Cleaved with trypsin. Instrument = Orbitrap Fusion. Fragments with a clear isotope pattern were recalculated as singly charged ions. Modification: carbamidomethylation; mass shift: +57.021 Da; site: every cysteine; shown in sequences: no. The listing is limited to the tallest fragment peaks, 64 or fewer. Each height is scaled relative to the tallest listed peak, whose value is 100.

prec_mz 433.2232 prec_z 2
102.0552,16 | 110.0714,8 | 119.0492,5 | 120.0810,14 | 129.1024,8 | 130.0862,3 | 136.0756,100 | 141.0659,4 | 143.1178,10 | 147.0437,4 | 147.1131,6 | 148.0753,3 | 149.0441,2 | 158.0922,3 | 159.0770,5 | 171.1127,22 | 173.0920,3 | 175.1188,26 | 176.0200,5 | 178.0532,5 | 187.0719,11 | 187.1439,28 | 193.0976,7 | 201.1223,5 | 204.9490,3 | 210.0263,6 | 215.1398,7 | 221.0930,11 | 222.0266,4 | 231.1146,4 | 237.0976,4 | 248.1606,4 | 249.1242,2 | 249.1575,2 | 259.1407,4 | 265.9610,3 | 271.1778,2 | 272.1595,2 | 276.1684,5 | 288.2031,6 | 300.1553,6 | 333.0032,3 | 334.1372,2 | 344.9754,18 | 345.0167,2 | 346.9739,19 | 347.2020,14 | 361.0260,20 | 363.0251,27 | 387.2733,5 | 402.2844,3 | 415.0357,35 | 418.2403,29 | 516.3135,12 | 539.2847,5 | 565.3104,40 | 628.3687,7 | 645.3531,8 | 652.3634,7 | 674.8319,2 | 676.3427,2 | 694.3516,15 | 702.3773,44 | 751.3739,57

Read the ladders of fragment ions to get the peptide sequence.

Neutral mass 864.432 Da (precursor m/z 433.2232, 2+).

Here is the y series, read from the C-terminus and starting from water plus a proton (19.018):
y1 175.1188: +156.1010 = R
y2 288.2031: +113.0843 = L/I
y3 387.2733: +99.0702 = V
y4 516.3135: +129.0402 = E
y5 645.3531: +129.0396 = E
y6 702.3773: +57.0242 = G
End of the y ladder to MH+: 163.06 = Y

Spectrum assigned to YGEEVLR (calc. 864.434 Da). The steps do not tell L from I, so the letters chosen there are not shown by the ladders.

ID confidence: very strong
Fragment annotation: 136.0756 (immonium Y), 702.3773 (y6+), 175.1188 (y1+), 102.0552 (immonium E), 516.3135 (y4+), 221.0930 (b2+), 645.3531 (y5+), 193.0976 (a2+), 288.2031 (y2+), 387.2733 (y3+), 158.0922 (y1-NH3+), 271.1778 (y2-NH3+)